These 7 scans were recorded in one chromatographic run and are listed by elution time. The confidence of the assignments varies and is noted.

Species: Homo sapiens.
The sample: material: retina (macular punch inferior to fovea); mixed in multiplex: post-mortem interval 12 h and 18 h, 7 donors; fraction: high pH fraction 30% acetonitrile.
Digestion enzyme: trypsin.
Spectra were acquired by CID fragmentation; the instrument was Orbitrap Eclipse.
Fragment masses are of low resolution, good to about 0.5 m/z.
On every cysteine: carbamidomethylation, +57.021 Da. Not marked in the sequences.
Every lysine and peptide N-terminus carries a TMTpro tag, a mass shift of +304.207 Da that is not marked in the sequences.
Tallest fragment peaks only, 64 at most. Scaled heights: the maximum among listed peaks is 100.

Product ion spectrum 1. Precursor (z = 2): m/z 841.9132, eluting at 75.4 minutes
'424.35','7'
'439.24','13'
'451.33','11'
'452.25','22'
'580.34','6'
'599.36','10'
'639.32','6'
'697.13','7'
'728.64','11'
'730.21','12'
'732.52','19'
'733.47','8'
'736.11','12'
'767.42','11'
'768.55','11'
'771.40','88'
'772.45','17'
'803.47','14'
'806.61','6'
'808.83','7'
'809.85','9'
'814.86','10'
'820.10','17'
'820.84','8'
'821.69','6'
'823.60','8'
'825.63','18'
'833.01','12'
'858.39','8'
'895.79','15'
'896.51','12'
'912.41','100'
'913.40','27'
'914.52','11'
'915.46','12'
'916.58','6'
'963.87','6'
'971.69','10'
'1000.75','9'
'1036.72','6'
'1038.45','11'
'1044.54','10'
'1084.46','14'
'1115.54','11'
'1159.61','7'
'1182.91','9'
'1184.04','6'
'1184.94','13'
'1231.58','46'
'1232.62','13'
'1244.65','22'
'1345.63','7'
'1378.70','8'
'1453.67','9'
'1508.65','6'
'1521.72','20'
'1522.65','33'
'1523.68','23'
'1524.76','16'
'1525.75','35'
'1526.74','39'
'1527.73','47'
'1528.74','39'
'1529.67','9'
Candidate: FFGN[+0.9840]SWAETYR
Assignment confidence: 0.99
Modified residues: deamidation on N4; Formula: C73[13C]7H108N16[15N]2O22; Precursor error: +3.4 ppm; Share of listed intensity explained: 41%; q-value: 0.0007; Protein's organism: Homo sapiens; Order not fixed by the main ion series: G3-N4
Peak identities: {"424.35": "a1+", "439.24": "y3+", "452.25": "b1+", "599.36": "b2+", "639.32": "y5+", "771.40": "b4+", "772.45": "b4+ M+1", "833.01": "p-H2O++", "858.39": "b5+", "912.41": "y7+", "913.40": "y7+ M+1", "1044.54": "b6+", "1084.46": "y9+", "1115.54": "b7+", "1231.58": "y10+", "1232.62": "y10+ M+1", "1244.65": "b8+", "1345.63": "b9+", "1508.65": "b10+"}

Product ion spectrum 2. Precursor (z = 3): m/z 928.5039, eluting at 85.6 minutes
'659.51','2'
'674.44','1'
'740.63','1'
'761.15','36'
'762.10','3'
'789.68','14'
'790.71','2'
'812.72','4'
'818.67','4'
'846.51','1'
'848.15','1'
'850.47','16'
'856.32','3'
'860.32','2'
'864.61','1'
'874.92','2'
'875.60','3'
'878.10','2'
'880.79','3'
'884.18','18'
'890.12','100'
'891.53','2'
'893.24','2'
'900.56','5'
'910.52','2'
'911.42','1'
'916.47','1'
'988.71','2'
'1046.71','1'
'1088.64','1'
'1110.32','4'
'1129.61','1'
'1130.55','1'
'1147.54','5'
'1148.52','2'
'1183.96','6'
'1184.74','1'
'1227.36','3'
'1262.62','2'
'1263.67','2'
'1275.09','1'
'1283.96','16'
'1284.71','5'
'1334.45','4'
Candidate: AGLGAWVEKPTEQDQFSLTP selected as M+1
Assignment confidence: 0.99
Modified residues: only the fixed ones; Formula: C114[13C]14H198N26[15N]4O38; Share of listed intensity explained: 25%; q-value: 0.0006; Protein's organism: Homo sapiens; Order not fixed by the main ion series: A1-K9, P10-Q13, D14-F16
Peak identities: {"761.15": "b9++", "988.71": "b13++", "1147.54": "y10-H2O+", "1183.96": "b16++", "1227.36": "b17++", "1283.96": "b18++", "1334.45": "b19++"}

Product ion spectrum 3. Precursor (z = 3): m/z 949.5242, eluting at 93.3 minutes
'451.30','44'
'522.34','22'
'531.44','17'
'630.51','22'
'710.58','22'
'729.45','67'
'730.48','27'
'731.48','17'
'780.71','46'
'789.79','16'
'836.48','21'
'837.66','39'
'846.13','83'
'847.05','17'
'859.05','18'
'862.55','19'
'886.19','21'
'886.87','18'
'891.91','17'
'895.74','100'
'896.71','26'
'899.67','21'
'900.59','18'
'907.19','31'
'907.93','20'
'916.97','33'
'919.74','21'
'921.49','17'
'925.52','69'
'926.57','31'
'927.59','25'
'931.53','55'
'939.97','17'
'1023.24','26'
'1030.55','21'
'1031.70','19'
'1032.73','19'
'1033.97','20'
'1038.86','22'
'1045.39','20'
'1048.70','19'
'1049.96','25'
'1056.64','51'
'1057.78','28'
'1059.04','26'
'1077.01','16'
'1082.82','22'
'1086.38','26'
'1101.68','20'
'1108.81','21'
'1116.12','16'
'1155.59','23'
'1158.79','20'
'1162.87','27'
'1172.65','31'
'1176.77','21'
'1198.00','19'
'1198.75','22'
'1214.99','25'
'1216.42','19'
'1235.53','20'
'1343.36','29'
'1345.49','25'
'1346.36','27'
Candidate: LVTIM[+15.9949]LANNETGIVMPVPEISQR selected as M+1
Assignment confidence: 0.90
Modified residues: oxidation on M5; Formula: C118[13C]7H214N30[15N]2O38S2; Share of listed intensity explained: 36%; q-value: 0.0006; Protein's organism: Homo sapiens; Order not fixed by the main ion series: V2-N8, N9-G12, P16-V17, P18-R23
Peak identities: {"729.45": "y6+", "730.48": "y6+ M+1", "780.71": "b12-H2O++", "789.79": "b12++", "846.13": "b13++", "895.74": "b14++", "925.52": "y8+", "926.57": "y8+ M+1", "1056.64": "y9+", "1057.78": "y9+ M+1", "1059.04": "b17++", "1155.59": "y10+", "1158.79": "b8-H2O+", "1176.77": "b8+", "1214.99": "y22++"}

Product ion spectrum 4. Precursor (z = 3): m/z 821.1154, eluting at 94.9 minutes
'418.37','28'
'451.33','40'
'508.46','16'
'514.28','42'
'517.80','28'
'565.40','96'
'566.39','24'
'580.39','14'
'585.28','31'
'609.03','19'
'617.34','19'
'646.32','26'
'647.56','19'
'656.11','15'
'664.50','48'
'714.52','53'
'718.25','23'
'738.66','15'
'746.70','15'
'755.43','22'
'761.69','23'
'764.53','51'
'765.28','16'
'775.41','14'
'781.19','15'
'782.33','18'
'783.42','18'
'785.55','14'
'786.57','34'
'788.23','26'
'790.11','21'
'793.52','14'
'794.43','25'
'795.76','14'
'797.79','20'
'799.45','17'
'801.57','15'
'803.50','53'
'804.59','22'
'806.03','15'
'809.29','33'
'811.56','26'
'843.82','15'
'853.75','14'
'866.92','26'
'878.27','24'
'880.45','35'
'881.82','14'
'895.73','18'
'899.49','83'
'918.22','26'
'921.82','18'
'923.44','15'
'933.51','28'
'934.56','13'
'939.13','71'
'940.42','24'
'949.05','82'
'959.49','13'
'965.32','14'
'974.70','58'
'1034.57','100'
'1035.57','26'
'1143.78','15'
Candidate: LPN[+0.9840]GVFTPDFQEFVNK
Assignment confidence: 0.90
Modified residues: deamidation on N3; Formula: C103[13C]14H175N21[15N]4O32; Precursor error: +2.3 ppm; Share of listed intensity explained: 39%; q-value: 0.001; Protein's organism: Homo sapiens; Order not fixed by the main ion series: P2-V5, P8-Q11
Peak identities: {"418.37": "b1+", "451.33": "y1+", "565.40": "y2+", "664.50": "y3+", "714.52": "y9++", "761.69": "b11++", "765.28": "y10++", "786.57": "b5+", "793.52": "y4-H2O+", "811.56": "y4+", "899.49": "b13++", "933.51": "b6+", "934.56": "b6+ M+1", "949.05": "b14++", "1034.57": "b7+", "1035.57": "b7+ M+1"}

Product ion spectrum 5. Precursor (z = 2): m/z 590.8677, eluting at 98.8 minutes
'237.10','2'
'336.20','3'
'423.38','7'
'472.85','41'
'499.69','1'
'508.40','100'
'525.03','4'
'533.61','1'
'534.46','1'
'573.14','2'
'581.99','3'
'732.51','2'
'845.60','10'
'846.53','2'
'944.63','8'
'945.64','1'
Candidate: LGGSLIVAF
Assignment confidence: 0.90
Modified residues: only the fixed ones; Formula: C50[13C]7H94N10[15N]2O14; Precursor error: +1.7 ppm; Share of listed intensity explained: 17%; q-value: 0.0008; Protein's organism: Homo sapiens; Order not fixed by the main ion series: L1-L5, A8-F9
Peak identities: {"237.10": "y2+", "336.20": "y3+", "581.99": "p-H2O++", "732.51": "b5+", "845.60": "b6+", "846.53": "b6+ M+1", "944.63": "b7+", "945.64": "b7+ M+1"}

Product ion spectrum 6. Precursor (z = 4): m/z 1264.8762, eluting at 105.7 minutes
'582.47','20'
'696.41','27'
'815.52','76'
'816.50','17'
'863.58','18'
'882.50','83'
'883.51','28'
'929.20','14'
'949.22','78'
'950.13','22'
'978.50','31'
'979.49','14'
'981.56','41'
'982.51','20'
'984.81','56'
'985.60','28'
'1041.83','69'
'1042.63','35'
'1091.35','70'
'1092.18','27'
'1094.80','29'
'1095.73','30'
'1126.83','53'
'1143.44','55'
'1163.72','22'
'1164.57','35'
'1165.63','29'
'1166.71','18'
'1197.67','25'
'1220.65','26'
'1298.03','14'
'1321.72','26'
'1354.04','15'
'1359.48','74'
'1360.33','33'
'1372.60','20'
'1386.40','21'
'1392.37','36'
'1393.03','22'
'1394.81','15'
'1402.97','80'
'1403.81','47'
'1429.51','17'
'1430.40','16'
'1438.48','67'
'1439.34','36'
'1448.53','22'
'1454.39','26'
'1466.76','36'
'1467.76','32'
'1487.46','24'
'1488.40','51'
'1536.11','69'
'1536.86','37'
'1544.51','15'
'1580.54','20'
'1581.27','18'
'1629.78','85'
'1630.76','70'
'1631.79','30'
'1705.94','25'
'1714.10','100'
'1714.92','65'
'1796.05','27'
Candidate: VVSCLDWSSQYPELLVASYNNNEDAPHEPDGVALVWNMK selected as M+1
Assignment confidence: 0.55
Could also be: VVSCLDWSSQYPELLVASYN[+0.9840]NNEDAPHEPDGVALVWNMK 0.20; VVSCLDWSSQYPELLVASYNN[+0.9840]NEDAPHEPDGVALVWNMK 0.10; VVSCLDWSSQYPELLVASYNNN[+0.9840]EDAPHEPDGVALVWNMK 0.05
Protein's organism: Homo sapiens
Peak identities for the first candidate: {"582.47": "y2+", "696.41": "y3+", "863.58": "b5+", "882.50": "y4+", "883.51": "y4+ M+1", "949.22": "y14++", "978.50": "b6+", "979.49": "b6+ M+1", "981.56": "y5+", "982.51": "y5+ M+1", "1163.72": "y18++", "1164.57": "b7+", "1220.65": "y19++", "1298.03": "y32+++", "1321.72": "y9+", "1359.48": "y21++", "1402.97": "y22++", "1438.48": "y23++", "1466.76": "b10+", "1467.76": "b10+ M+1", "1487.46": "b23++", "1544.51": "y25++", "1580.54": "b25++", "1629.78": "b11+", "1630.76": "b11+ M+1", "1714.10": "y28++"}

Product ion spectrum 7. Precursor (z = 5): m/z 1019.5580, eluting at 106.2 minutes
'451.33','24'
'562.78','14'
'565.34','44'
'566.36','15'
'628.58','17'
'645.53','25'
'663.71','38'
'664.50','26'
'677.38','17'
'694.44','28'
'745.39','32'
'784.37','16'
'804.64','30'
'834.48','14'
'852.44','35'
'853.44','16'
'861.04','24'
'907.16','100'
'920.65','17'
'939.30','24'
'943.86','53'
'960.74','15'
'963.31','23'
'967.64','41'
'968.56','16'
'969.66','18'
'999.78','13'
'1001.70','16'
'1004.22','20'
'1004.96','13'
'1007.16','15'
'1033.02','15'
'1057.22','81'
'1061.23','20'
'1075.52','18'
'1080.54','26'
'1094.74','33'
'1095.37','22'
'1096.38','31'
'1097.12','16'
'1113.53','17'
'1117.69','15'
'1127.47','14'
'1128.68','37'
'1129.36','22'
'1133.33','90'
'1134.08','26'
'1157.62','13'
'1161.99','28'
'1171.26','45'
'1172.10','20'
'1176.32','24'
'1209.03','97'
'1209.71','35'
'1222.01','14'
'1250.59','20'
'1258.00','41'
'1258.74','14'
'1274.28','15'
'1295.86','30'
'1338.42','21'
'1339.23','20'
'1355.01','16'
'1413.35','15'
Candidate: AVDHINSTIAPALISSGLSVVEQEKLDNLM[+15.9949]LELDGTENK selected as M+1
Assignment confidence: 0.95
Modified residues: oxidation on M30; Formula: C203[13C]21H374N50[15N]6O74S; Share of listed intensity explained: 45%; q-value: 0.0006; Protein's organism: Homo sapiens; Order not fixed by the main ion series: A1-I9, A10-L13, S15-L18, S19-K25, G35-T36
Peak identities: {"451.33": "y1+", "565.34": "y2+", "566.36": "y2+ M+1", "628.58": "b9++", "677.38": "y3-NH3+", "694.44": "y3+", "804.64": "b13++", "834.48": "y5-H2O+", "852.44": "y5+", "853.44": "y5+ M+1", "861.04": "b14++", "967.64": "y6+", "968.56": "y6+ M+1", "1033.02": "b18++", "1057.22": "b25+++", "1080.54": "y7+", "1094.74": "b26+++", "1133.33": "b27+++", "1171.26": "b28+++", "1209.03": "b29+++", "1209.71": "y8+", "1258.00": "b30+++"}